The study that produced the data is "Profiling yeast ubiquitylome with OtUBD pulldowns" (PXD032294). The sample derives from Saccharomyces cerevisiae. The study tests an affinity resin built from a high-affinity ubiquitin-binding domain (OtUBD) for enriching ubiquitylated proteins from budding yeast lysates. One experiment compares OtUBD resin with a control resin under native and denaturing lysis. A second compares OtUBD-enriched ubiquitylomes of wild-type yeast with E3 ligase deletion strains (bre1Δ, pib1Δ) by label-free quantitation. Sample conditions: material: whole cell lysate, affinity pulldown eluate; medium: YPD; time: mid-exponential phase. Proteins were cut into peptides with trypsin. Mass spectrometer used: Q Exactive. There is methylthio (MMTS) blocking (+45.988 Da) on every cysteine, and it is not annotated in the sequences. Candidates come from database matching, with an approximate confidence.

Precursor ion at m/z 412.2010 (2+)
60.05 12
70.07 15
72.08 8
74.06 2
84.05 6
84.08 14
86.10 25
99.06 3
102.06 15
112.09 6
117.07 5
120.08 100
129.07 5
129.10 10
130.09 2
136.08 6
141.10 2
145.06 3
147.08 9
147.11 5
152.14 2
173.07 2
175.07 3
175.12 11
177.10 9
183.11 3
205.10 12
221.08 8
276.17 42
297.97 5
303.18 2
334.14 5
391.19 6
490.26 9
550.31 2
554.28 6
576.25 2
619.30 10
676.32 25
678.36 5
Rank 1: FGEVDTR
ID confidence: 0.99
Mods: none; Formula: C35H54N10O13; Theoretical neutral mass: 822.3872 Da; Precursor error: +0.3 ppm; Matched intensity: 63%; Backbone bonds with an ion: 6 of 6; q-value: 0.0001; Taxon: Saccharomyces cerevisiae; Neutral mass: 822.387 Da
Peak labels: 175.12 = y1, 276.17 = y2, 391.19 = y3, 490.26 = y4, 619.30 = y5, 676.32 = y6, 205.10 = b2, 334.14 = b3, 177.10 = a2, 72.08 = immonium V, 74.06 = immonium T, 84.05 = immonium E-18, 102.06 = immonium E, 112.09 = immonium R-17, 120.08 = immonium F